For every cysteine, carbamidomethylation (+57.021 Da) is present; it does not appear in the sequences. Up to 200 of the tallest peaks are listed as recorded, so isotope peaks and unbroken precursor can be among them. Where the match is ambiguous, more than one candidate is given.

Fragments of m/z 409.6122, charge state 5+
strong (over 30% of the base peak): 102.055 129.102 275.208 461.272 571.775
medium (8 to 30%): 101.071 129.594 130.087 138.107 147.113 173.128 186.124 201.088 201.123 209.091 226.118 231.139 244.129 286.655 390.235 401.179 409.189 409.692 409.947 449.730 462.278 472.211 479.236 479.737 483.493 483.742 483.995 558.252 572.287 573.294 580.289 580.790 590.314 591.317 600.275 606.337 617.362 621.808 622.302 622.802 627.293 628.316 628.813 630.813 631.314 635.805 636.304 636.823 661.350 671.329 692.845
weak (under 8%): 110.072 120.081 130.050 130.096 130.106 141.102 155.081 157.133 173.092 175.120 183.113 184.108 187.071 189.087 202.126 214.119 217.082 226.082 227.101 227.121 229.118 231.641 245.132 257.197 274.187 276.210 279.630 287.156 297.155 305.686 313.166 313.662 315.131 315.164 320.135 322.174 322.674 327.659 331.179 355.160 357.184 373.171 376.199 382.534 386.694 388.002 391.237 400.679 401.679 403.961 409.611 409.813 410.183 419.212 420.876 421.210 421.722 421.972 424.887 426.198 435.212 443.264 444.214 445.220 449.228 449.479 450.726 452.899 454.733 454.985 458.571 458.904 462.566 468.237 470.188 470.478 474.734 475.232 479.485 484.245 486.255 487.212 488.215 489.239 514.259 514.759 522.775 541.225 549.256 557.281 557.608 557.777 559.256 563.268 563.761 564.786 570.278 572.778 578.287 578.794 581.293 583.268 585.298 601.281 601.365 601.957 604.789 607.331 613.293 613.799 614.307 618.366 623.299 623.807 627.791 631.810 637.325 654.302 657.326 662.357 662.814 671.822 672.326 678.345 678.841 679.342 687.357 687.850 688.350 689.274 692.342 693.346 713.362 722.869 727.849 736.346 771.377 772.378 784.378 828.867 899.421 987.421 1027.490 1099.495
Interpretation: LDKENAIDRAEQAEADKK
Assignment confidence: tentative
Not ruled out: LDKENALDRAEQAEADKK (tentative)
Leucine and isoleucine cannot be told apart here.
Peak labels for the first candidate:
129.102 → y1-H2O+
461.272 → y4+
275.208 → y2+
102.055 → imm E
590.314 → y5+
201.123 → a2+
101.071 → imm Q
147.113 → y1+
129.594 → y2-NH3++
622.302 → y11-NH3++
671.329 → b6+
138.107 → y2++
630.813 → y11++
661.350 → y6+
628.316 → b11++
631.314 → y11++ M+1
591.317 → y5+ M+1
130.087 → y1-NH3+
390.235 → y3+
231.139 → y4++
286.655 → y5-H2O++
472.211 → internal DRAE
462.278 → y4+ M+1
622.802 → y11-NH3++ M+1
692.845 → b12++ M+1
621.808 → y11-H2O++
628.813 → b11++ M+1
487.212 → internal DKEN
409.813 → precursor^5 M+1
662.357 → y6+ M+1
672.326 → b6+ M+1
687.357 → y12++
654.302 → b6-NH3+
373.171 → internal DKE
229.118 → b2+
257.197 → y2-H2O+
355.160 → internal DKE-H2O
276.210 → y2+ M+1
692.342 → b12++
409.611 → precursor^5
678.841 → y12-NH3++
322.174 → y6-H2O++
458.904 → y12+++ M+1
458.571 → y12+++
486.255 → b4+
420.876 → y11+++
202.126 → a2+ M+1
450.726 → y8-H2O++
679.342 → y12-NH3++ M+1
772.378 → y7-NH3+
623.299 → y11-NH3++ M+2
331.179 → y6++
391.237 → y3+ M+1
419.212 → b11+++
722.869 → y13++
421.210 → y11+++ M+1
130.096 → y2-NH3++ M+1
315.131 → internal ENA
315.164 → internal ADK
287.156 → y5-H2O++ M+1
583.268 → b5-NH3+
678.345 → y12-H2O++
488.215 → internal DKEN M+1
631.810 → y11++ M+2
771.377 → y14-NH3++
564.786 → y10-NH3++
693.346 → b12++ M+2
327.659 → b6-NH3++
443.264 → y4-H2O+
357.184 → internal RAE
376.199 → b10+++
382.534 → y10+++
231.641 → y4++ M+1
386.694 → y7-NH3++
322.674 → y6-H2O++ M+1

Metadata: Organism: Homo sapiens. Sample conditions: strain: HUVEC; material: endothelial cell lysate immunoprecipitate; genotype: p130Cas 15F mutant overexpression; treatment: VEGF; time: 60 min; extract: p130Cas IP; method: nanoLC-MS/MS Q Exactive, label-free DDA. Cleavage enzyme: trypsin. The data were collected using HCD fragmentation.